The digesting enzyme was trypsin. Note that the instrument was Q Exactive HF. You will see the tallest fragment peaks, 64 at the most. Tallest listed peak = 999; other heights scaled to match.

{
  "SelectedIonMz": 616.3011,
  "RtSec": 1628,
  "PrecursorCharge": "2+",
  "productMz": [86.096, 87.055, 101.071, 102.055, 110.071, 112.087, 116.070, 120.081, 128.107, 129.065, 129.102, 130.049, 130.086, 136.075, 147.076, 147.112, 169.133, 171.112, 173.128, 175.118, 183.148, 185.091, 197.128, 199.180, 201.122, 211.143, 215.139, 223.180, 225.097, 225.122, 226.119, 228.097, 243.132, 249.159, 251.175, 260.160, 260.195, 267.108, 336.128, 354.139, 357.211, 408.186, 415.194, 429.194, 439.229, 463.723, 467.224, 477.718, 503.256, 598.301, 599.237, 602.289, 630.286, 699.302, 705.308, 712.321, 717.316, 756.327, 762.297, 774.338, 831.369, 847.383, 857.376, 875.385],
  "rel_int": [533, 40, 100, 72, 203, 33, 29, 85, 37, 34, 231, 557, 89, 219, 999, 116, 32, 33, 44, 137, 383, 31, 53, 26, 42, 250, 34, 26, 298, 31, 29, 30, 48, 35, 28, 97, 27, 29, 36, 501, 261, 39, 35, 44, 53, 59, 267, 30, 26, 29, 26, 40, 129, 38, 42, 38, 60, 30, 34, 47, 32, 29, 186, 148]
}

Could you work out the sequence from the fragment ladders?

Charge 2+ and m/z 616.3011 put the neutral mass of the precursor at 1230.588 Da.

The y-ion series, read from the C-terminus, with a start of 19.018 (water plus a proton):
y1 147.076: +128.058 = Q
y2 260.160: +113.084 = L/I
y3 357.211: +97.051 = P
Remaining mass between the last y ion and MH+: 874.38 = an unresolved gap

From the N-terminus, the b series, with one proton (1.007) as its origin:
b2 225.097: +224.090 = tentatively H + S, order unknown
b3 354.139: +129.042 = E
b4 467.224: +113.085 = L/I
b5 630.286: +163.062 = Y
b6 717.316: +87.030 = S
b7 774.338: +57.022 = G
b8 875.385: +101.047 = T
What is left from the last b ion to MH+ less water: 338.20 = an unresolved gap

The steps fix [gap 224.090]ELYSGTPLQ, where a mass stands for residues that they leave open. Any L could be I.

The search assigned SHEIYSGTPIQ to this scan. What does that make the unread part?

SH accounts for the 224.090 gap (calc. 224.091).
Peptide mass: 1230.588 Da (calculated).

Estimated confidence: 99%
Peak annotations:
- immonium L/I, 86.096
- immonium Q, 101.071
- immonium E, 102.055
- immonium H, 110.071
- y1-H2O, 129.065
- y1-NH3, 130.049
- immonium Y, 136.075
- y1, 147.076
- PI-CO internal, 183.148
- PI internal, 211.143
- b2, 225.097
- y2-NH3, 243.132
- y2, 260.160
- HE internal, 267.108
- b3-H2O, 336.128
- b3, 354.139
- y3, 357.211
- b8-H2O++, 429.194
- a4, 439.229
- b4, 467.224
- b9-H2O++, 477.718
- a5, 602.289
- b5, 630.286
- b6-H2O, 699.302
- b6, 717.316
- b7-H2O, 756.327
- b7, 774.338
- b8-H2O, 857.376
- b8, 875.385